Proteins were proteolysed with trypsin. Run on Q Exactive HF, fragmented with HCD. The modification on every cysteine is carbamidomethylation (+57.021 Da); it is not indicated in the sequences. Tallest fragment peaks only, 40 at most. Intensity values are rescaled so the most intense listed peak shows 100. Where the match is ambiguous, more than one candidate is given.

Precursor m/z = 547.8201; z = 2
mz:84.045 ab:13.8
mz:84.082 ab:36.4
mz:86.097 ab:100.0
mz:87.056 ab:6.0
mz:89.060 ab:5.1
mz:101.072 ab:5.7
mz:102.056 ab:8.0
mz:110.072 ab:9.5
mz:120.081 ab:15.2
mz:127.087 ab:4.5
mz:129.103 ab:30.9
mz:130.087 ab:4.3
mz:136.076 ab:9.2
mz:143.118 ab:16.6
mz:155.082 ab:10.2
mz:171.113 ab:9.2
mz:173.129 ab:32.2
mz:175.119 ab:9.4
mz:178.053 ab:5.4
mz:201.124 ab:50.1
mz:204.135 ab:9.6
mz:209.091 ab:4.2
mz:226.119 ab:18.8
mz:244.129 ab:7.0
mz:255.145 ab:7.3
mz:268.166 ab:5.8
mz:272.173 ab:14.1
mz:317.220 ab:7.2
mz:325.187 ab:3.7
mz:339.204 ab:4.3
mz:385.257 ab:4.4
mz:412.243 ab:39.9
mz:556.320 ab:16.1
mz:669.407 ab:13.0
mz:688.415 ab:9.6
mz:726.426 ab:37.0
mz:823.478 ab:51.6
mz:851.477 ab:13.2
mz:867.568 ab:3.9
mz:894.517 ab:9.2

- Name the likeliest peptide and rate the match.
  1) SLAPGLGNIPR 0.99

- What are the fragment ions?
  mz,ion
86.097,L/I immonium
87.056,N immonium
127.087,internal PG-28
143.118,internal GL-28
155.082,internal PG
171.113,internal GL
173.129,a2
175.119,y1
201.124,b2
226.119,internal APG
255.145,y2-17
268.166,internal PGL
272.173,y2
325.187,internal NIP
339.204,internal LAPG
385.257,y3
412.243,y8^2+
556.320,y5
669.407,y6
726.426,y7
894.517,y9

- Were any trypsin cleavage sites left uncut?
  No, none.

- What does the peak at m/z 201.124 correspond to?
  Peak at m/z 201.124, assigned b2: the first 2 residues (SL), charge 1+.

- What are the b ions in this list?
  b2.

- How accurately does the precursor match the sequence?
  m/z calculated: 547.8195. Resulting error: +1.1 ppm.